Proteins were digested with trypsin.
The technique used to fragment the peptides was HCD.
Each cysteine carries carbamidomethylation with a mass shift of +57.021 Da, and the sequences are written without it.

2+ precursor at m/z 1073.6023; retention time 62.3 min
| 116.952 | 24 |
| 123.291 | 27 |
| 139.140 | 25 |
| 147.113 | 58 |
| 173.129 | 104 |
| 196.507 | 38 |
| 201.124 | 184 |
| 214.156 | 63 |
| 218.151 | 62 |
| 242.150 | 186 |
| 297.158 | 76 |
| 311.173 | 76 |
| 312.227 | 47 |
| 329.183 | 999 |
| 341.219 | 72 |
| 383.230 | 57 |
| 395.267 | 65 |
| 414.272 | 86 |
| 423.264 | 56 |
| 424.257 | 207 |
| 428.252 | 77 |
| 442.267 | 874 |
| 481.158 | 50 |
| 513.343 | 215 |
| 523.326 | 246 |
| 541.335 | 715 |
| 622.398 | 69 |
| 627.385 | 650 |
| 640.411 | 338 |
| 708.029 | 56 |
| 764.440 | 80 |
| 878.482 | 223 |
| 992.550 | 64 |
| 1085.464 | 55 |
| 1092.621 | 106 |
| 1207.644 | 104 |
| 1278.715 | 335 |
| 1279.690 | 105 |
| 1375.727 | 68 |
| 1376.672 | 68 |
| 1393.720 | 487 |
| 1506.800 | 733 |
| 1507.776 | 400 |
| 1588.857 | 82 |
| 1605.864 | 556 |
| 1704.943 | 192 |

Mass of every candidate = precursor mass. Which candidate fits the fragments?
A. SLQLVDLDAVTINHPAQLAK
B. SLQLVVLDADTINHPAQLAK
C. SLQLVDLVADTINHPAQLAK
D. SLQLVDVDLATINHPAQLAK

B: SLQLVVLDADTINHPAQLAK. Matched b and y ion counts: 12 for A, 16 for B, 13 for C and 12 for D.

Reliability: secure
Matched peaks: 147.113 y1; 173.129 a2; 201.124 b2; 214.156 int LQ-CO; 218.151 y2; 242.150 int LQ; 297.158 int PAQ; 311.173 b3-H2O; 312.227 int LVV; 329.183 b3; 341.219 int QLV; 414.272 a4; 424.257 b4-H2O; 442.267 b4; 513.343 a5; 523.326 b5-H2O; 541.335 b5; 622.398 b6-H2O; 627.385 y6; 640.411 b6; 764.440 y7; 878.482 y8; 1092.621 y10; 1207.644 y11; 1376.672 y13-NH3; 1393.720 y13; 1506.800 y14; 1588.857 y15-NH3; 1605.864 y15; 1704.943 y16